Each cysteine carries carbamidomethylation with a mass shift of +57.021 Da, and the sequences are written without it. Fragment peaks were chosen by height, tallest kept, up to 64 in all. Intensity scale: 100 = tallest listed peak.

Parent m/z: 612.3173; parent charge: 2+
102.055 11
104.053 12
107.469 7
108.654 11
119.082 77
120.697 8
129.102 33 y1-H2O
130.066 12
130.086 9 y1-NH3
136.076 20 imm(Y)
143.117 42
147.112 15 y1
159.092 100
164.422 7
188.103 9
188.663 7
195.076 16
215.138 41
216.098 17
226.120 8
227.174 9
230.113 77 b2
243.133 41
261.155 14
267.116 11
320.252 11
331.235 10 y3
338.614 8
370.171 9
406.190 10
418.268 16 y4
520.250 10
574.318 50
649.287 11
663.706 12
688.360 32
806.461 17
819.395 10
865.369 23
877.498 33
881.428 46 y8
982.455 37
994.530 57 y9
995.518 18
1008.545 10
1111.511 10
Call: TQLGDQYSALK
Estimated confidence: 99%
Share of listed intensity explained: 27%; Backbone bonds with an ion: 5 of 10; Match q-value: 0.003; Protein: Foldase protein PrsA (prsA, A0AAP7NCD6); Residues: 83-93; Taxon: Bacillus amyloliquefaciens; Precursor neutral mass: 1222.620 Da; Order taken from the database: T1-Q2, G4-Y7, A9-L10

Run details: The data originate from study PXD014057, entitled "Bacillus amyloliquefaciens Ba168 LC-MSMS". The sample was taken from Bacillus amyloliquefaciens. Shotgun proteomic profiling of the secreted proteins of the biocontrol strain Bacillus amyloliquefaciens Ba168 to identify antimicrobial proteins active against apple blue mold (Penicillium expansum). A single culture supernatant protein sample was analysed; no comparative groups. Culture supernatant proteins precipitated with ammonium sulfate, FASP digestion with trypsin, C18 desalting; nanoLC-MS/MS on C18 (60 min gradient) with Q Exactive, positive mode, data-dependent top10 HCD. Conditions of this sample: strain: Ba168 (CGMCC 6462); material: culture supernatant proteins; medium: inorganic nitrogen medium (glucose, ammonium sulfate); time: 72 h; extract: ammonium sulfate precipitate, tryptic digest. Digestion: trypsin. Spectrometer: Q Exactive.